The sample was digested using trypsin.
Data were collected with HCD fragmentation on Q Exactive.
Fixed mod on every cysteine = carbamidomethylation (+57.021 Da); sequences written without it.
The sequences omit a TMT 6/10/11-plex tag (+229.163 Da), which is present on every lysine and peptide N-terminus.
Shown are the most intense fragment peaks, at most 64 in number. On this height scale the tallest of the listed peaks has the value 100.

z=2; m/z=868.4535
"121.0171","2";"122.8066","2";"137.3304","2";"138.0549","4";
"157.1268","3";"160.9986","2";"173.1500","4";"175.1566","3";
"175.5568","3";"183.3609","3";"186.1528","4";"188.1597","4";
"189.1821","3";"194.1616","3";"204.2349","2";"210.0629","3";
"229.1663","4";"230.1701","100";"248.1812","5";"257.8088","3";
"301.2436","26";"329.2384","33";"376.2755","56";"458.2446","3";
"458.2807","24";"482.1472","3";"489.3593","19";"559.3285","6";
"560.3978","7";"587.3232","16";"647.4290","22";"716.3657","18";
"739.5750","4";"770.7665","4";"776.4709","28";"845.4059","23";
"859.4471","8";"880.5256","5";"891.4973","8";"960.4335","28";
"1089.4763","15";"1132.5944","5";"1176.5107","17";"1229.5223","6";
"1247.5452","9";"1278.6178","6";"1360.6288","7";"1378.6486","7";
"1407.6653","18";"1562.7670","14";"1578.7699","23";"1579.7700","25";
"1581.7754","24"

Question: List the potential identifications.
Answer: VEEEEDESALK - confident, 99%

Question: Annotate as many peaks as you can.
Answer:
| m/z | ion |
|---|---|
| 230.1701 | intact tag |
| 301.2436 | a1 |
| 329.2384 | b1 |
| 376.2755 | y1 |
| 458.2807 | b2 |
| 489.3593 | y2 |
| 559.3285 | a3 |
| 560.3978 | y3 |
| 587.3232 | b3 |
| 647.4290 | y4 |
| 716.3657 | b4 |
| 776.4709 | y5 |
| 845.4059 | b5 |
| 859.4471 | precursor-H2O++ |
| 891.4973 | y6 |
| 960.4335 | b6 |
| 1089.4763 | b7 |
| 1176.5107 | b8 |
| 1247.5452 | b9 |
| 1278.6178 | y9 |
| 1360.6288 | b10 |
| 1407.6653 | y10 |

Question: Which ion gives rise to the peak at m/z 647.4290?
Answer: For m/z 647.4290, the assignment is y4: the last 4 residues (SALK), charge 1+.

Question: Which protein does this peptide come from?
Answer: DNA replication licensing factor MCM6 (MCM6, Q14566), residues 734 to 744.

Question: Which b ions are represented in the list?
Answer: b1, b2, b3, b4, b5, b6, b7, b8, b9 and b10.